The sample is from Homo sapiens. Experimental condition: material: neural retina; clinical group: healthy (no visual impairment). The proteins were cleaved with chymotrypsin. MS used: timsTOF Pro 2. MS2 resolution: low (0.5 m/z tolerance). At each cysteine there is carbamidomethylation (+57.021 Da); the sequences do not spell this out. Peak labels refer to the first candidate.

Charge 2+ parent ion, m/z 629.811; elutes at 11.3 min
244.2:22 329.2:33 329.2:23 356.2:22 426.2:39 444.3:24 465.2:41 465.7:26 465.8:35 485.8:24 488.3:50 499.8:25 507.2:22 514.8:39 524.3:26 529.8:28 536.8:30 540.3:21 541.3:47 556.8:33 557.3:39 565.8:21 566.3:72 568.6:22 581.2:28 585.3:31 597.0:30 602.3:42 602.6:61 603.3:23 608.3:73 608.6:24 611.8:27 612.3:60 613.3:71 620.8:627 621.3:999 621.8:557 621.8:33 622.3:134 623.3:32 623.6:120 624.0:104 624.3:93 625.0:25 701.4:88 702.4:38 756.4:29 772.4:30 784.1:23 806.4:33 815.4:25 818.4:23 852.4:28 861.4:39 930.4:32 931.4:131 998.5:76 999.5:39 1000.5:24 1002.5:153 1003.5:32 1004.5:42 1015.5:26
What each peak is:
| m/z | ion |
|---|---|
| 244.2 | y2 |
| 488.3 | y4 |
| 701.4 | y6 |
| 931.4 | y8 |
| 1002.5 | y9 |
| 1015.5 | b9 |
| 426.2 | b4-NH3 |
| 540.3 | b5-H2O |
| 541.3 | b5-NH3 |
| 998.5 | b9-NH3 |
| 620.8 | parent-H2O^2+ |
| 702.4 | y6 isotope |
| 999.5 | b9-NH3 isotope |
| 1003.5 | y9 isotope |
Proposed sequence: QKADDGRPFPQ, probability 99%
Elemental formula: C54H83N17O18
Calculated mass: 1257.6102 Da
Matched intensity: 29%
Protein match: Fructose-bisphosphate aldolase A (ALDOA, P04075)
Residues: 86-96
Specificity: one end was not made by the enzyme
Residues the ladder does not order: Q1-K2, G6-R7, P8-F9, P10-Q11